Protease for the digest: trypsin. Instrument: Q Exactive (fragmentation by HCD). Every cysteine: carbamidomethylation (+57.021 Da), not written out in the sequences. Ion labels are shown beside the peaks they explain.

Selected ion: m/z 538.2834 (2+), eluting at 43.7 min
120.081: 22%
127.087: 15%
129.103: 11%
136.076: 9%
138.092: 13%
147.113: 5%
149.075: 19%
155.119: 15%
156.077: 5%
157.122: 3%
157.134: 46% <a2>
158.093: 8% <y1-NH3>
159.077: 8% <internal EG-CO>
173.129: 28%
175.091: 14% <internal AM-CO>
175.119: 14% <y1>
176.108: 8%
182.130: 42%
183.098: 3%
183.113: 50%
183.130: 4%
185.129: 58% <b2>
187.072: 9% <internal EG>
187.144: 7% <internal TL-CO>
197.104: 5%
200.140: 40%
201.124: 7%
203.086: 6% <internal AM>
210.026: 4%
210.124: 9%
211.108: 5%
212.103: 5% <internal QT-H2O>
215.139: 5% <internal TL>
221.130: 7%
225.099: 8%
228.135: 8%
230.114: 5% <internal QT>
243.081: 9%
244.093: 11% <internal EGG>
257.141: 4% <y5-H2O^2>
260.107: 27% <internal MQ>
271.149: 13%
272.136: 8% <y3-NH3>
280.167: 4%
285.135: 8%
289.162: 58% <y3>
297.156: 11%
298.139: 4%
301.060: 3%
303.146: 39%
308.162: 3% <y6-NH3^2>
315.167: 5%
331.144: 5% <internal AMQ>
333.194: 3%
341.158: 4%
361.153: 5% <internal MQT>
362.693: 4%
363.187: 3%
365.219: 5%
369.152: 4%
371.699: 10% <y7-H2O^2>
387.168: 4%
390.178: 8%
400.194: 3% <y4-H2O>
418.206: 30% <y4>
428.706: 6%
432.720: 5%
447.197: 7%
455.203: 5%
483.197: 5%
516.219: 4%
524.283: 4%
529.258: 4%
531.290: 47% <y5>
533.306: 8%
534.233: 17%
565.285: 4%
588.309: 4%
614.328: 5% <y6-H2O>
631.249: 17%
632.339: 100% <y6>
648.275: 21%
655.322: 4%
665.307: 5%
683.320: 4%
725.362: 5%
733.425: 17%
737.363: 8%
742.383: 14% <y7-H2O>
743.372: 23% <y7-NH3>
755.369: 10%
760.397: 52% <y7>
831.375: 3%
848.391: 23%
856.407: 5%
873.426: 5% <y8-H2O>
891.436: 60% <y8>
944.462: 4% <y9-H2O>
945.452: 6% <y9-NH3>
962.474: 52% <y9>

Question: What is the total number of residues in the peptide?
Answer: It has 10 residues.

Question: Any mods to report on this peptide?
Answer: No, none.

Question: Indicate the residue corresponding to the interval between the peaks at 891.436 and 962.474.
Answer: The spacing of 71.038 matches alanine (A), whose residue mass is 71.037.

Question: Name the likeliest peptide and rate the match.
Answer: IAMQTLEGGR [confident, 99%]

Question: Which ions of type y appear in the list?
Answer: y1, y3, y4, y5, y6, y7, y8 and y9.

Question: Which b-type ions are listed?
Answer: b2.

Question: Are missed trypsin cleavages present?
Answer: Zero.

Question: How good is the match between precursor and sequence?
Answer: The m/z calculates to 538.2819, so the error is +2.8 ppm.